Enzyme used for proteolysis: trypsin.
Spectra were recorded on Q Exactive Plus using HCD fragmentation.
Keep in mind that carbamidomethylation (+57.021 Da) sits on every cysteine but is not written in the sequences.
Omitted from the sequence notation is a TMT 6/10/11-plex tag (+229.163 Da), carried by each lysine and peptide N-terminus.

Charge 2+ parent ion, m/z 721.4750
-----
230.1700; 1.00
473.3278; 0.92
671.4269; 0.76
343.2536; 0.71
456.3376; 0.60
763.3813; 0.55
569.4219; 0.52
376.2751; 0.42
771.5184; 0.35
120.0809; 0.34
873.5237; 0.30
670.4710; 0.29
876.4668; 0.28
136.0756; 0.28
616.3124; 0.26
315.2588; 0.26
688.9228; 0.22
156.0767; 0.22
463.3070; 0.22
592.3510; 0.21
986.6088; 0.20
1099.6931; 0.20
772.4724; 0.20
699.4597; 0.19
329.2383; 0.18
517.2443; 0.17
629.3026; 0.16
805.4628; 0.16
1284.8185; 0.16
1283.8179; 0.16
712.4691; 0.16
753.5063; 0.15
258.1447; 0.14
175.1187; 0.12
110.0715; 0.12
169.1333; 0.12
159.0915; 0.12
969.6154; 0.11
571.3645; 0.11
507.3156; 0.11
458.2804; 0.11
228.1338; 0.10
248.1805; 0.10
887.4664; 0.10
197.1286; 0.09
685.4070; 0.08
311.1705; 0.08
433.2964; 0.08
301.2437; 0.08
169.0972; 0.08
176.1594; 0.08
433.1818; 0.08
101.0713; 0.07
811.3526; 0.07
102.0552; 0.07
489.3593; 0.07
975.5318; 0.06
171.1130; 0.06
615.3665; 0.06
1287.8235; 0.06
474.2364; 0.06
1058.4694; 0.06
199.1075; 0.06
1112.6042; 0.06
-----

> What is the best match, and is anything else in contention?
1) ILLTTPTPK (prob. 99%)

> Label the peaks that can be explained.
internal TP-28 (171.1130), internal TP (199.1075), intact tag (230.1700), a_1 (315.2588), b_1 (343.2536), y_1 (376.2751), b_2 (456.3376), y_2 (473.3278), b_3 (569.4219), b_4 (670.4710), y_4 (671.4269), p-18^2 (712.4691), b_5-18 (753.5063), b_5 (771.5184), y_5 (772.4724), y_6 (873.5237), b_7 (969.6154), y_7 (986.6088), y_8 (1099.6931)